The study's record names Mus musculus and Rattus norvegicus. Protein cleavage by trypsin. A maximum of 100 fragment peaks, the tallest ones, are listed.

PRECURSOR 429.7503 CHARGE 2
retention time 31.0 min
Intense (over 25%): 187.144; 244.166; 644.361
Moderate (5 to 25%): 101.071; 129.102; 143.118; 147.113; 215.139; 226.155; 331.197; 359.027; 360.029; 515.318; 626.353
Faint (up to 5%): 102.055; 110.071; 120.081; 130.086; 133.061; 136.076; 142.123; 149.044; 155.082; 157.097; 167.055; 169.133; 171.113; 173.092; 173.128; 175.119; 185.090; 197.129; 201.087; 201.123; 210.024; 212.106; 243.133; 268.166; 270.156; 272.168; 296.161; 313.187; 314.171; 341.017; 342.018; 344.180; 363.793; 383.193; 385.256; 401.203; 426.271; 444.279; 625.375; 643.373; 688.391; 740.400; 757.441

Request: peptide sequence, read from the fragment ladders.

The precursor sits at m/z 429.7503 with charge 2+, so the neutral mass is 857.486 Da.

y ions, from the C-terminus, starting at water plus a proton (19.018):
y1 147.113: +128.095 = K
y2 244.166: +97.053 = P
y3 331.197: +87.031 = S
y4 444.279: +113.082 = L/I
y5 515.318: +71.039 = A
y6 644.361: +129.043 = perhaps E
y7 757.441: +113.080 = L/I
What remains between the final y ion and the whole peptide (MH+)? 101.05 = T

Beginning at a proton (1.007), read the b ions from the N-terminus:
b2 215.139: +214.132 = a gap consistent with L/I + T
b3 344.180: +129.041 = perhaps E

These singly charged ions give only part of the sequence: TL{129.041}ALSPK. L stands for leucine or isoleucine, which have the same mass.

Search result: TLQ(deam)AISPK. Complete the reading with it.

129.041 Da is Q(deam), whose residues add up to 129.043.
The peptide's calculated mass is 857.486 Da.

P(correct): 0.99
Marked peaks: 129.102 (y1-H2O), 130.086 (y1-NH3), 147.113 (y1), 157.097 (internal SP-CO), 173.092 (internal Q(deam)A-CO), 173.128 (internal IS-CO), 185.090 (internal SP), 187.144 (a2), 197.129 (b2-H2O), 201.087 (internal Q(deam)A), 201.123 (internal IS), 215.139 (b2), 226.155 (y2-H2O), 243.133 (internal LQ(deam)), 244.166 (y2), 313.187 (y3-H2O), 314.171 (y3-NH3), 331.197 (y3), 344.180 (b3), 401.203 (internal Q(deam)AIS), 426.271 (y4-H2O), 444.279 (y4), 515.318 (y5), 626.353 (y6-H2O), 644.361 (y6), 757.441 (y7)